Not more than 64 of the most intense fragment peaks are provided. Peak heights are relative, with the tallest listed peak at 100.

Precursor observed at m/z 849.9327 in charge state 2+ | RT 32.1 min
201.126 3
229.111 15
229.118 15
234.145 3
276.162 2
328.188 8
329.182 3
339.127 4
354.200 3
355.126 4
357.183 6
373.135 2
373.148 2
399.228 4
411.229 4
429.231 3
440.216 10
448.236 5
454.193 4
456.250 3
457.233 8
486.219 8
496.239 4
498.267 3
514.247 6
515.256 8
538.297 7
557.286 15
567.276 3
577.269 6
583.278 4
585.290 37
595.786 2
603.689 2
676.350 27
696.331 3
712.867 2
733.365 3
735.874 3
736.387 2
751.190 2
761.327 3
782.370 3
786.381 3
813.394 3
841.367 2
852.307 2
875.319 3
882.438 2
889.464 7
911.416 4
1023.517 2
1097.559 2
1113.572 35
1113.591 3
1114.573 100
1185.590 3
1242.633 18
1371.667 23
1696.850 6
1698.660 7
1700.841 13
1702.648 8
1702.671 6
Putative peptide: DLVEGAPQNVVEN(deam)VSK 95%
Modified residues: deamidation on N13 | Formula: C72H119N19O28 | Calculated monoisotopic mass: 1697.8472 Da | Precursor error: +2.1 ppm | Bond coverage: 9 of 15 | From protein: Large ribosomal subunit protein bL12 (rplL, B8GZW2) | Residues: 92-107 | Organism: Caulobacter vibrioides | Observed mass: 1697.851 Da
Assignments:
a2	201.126
b2	229.118
y2	234.145
b3	328.188
a4	429.231
y4	448.236
b4	457.233
b5-H2O	496.239
b5	514.247
int(PQNVV)	538.297
b6-H2O	567.276
b6	585.290
y6	676.350
y14²⁺	735.874
y8	889.464
b10	1023.517
y10-NH3	1097.559
y10	1114.573
y11	1185.590
y12	1242.633
y13	1371.667

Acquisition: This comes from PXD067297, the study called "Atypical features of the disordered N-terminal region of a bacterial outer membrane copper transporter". The sample was sourced from Caulobacter vibrioides NA1000. Sample conditions: strain: NA1000; medium: PYE. Enzyme: trypsin. Spectra from timsTOF Pro.